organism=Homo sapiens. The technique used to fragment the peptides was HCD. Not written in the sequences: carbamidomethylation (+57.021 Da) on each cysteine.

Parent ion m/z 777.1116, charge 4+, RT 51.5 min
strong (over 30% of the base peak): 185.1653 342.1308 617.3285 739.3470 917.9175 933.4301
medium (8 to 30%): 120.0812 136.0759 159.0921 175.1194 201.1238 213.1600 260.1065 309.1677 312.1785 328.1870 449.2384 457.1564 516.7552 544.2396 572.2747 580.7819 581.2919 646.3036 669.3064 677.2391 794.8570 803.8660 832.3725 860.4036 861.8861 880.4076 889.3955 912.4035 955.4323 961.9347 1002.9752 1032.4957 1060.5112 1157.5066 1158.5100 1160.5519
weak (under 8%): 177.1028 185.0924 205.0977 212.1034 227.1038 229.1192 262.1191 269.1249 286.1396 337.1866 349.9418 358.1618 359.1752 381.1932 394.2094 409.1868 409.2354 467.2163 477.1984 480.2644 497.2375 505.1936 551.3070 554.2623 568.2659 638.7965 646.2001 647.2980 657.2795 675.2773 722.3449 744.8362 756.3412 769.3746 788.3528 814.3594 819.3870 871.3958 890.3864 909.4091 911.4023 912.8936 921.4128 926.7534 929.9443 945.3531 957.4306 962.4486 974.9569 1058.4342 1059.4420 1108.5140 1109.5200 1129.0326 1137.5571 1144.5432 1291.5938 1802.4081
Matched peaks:
617.3285 → y5
739.3470 → y12(2+)
917.9175 → y15(2+)
185.1653 → a2
933.4301 → y8
342.1308 → DPE internal
889.3955 → b8
646.3036 → y11(2+)
1032.4957 → y9
213.1600 → b2
832.3725 → b7
803.8660 → y13(2+)
328.1870 → b3
159.0921 → immonium W
312.1785 → y2
175.1194 → y1
860.4036 → y14(2+)
136.0759 → immonium Y
309.1677 → y5(2+)
457.1564 → DPED internal
201.1238 → LD-CO internal
1160.5519 → y10
544.2396 → DIEW internal
572.2747 → y10-NH3(2+)
516.7552 → y9(2+)
1158.5100 → b11 isotope
1157.5066 → b11
669.3064 → b6
1002.9752 → y17(2+)
449.2384 → y3
580.7819 → y10(2+)
260.1065 → MQ internal
794.8570 → y13-H2O(2+)
229.1192 → LD internal
497.2375 → PNGLD internal
819.3870 → y7
227.1038 → PE internal
1291.5938 → y11
358.1618 → y6-NH3(2+)
871.3958 → b8-H2O
1108.5140 → y19(2+)
909.4091 → y15-NH3(2+)
269.1249 → GPN internal
212.1034 → PN internal
814.3594 → b7-H2O
359.1752 → MQV internal
467.2163 → y8(2+)
505.1936 → PEDY internal
286.1396 → GLD internal
Top candidate: VLDPEDYGPNGLDIEWMQVNSDPAHHR at M+1
Posterior probability: 0.90
Not ruled out: none close
Molecular formula: C135H198N38O45S | Share of listed intensity explained: 73% | Protein's organism: Homo sapiens | Observed mass: 3104.417 Da (M+1 peak)